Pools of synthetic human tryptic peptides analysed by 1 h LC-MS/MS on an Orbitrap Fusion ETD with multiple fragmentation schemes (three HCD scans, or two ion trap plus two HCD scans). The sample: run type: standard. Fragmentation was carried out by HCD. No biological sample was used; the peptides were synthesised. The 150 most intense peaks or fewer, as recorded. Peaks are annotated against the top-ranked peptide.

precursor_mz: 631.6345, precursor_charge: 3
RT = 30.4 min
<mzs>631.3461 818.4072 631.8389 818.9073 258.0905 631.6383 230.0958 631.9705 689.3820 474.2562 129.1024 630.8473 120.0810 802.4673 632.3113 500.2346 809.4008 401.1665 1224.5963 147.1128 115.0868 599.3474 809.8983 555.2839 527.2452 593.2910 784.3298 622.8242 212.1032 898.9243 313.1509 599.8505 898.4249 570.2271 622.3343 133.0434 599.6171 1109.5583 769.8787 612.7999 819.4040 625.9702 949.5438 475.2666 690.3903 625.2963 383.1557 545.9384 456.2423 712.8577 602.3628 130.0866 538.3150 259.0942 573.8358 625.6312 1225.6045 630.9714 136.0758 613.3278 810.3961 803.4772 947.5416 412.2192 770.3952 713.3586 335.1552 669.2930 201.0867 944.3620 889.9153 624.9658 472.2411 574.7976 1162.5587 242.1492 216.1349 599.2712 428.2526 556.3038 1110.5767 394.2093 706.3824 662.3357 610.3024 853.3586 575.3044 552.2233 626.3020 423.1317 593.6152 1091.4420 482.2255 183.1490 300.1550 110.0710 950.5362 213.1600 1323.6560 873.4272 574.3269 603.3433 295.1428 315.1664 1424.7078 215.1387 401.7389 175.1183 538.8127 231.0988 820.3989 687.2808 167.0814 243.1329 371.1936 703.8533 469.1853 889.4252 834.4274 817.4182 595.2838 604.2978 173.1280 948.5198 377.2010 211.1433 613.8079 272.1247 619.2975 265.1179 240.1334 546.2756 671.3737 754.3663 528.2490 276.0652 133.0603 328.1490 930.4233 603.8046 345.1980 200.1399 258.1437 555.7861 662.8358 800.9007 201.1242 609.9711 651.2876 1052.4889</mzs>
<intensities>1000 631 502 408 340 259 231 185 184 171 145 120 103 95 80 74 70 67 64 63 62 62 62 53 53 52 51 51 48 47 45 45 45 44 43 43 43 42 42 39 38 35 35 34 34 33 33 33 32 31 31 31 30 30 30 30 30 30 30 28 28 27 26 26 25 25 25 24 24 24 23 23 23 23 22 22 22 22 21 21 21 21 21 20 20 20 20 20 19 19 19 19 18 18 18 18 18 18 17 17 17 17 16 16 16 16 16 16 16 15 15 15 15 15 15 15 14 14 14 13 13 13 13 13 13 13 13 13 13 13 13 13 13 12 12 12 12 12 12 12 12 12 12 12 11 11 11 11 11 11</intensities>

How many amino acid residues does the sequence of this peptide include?
The peptide has 16 residues.

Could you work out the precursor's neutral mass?
1891.882 Da, i.e. (m/z − 1.00728) × 3.

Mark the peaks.
120.08	Imm-F
129.10	y1-18
130.09	y1-17
133.04	Imm-C(cam)
147.11	y1
173.13	internal-TV-28
201.12	internal-TV
212.10	internal-PN
216.13	internal-SK
230.10	a2
231.10	internal-TE
258.09	b2
258.14	y2-18
259.09	b2 M+1
276.07	internal-DC[+57.0215]
313.15	internal-PNT
315.17	internal-NTV
328.15	internal-PTE
345.20	y6^2
377.20	y3
401.74	y7^2
412.22	internal-PNTV
423.13	internal-DC[+57.0215]F
456.24	y4-18
469.19	b4
474.26	y4
475.27	y8^2
527.25	internal-PNTVD
528.25	internal-PNTVD M+1
545.94	y14^3
546.28	y14^3 M+1
552.22	b5-18
555.28	y9^2
555.79	y9^2 M+1
570.23	b5
603.80	y10-18^2
612.80	y10^2
631.64	p^3
631.97	p^3 M+1
651.29	b6-18
662.34	y11^2
662.84	y11^2 M+1
669.29	b6
671.37	y6-18
687.28	internal-PNTVDC[+57.0215]
689.38	y6
690.39	y6 M+1
703.85	y12-18^2
712.86	y12^2
713.36	y12^2 M+1
769.88	y13^2
784.33	b7
802.47	y7
803.48	y7 M+1
809.40	y14-18^2
809.90	y14-18^2 M+1
810.40	y14-18^2 M+2
818.41	y14^2
818.91	y14^2 M+1
819.40	y14^2 M+2
889.43	y15-18^2
889.92	y15-17^2
898.42	y15^2
898.92	y15^2 M+1
944.36	b8
949.54	y8
1091.44	b9
1109.56	y9
1224.60	y10
1225.60	y10 M+1
1323.66	y11
1424.71	y12

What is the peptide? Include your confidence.
PC[+57.0215]PNTVDC[+57.0215]FISKPTEK
Estimated confidence: almost certain
Lower-ranked matches: none in contention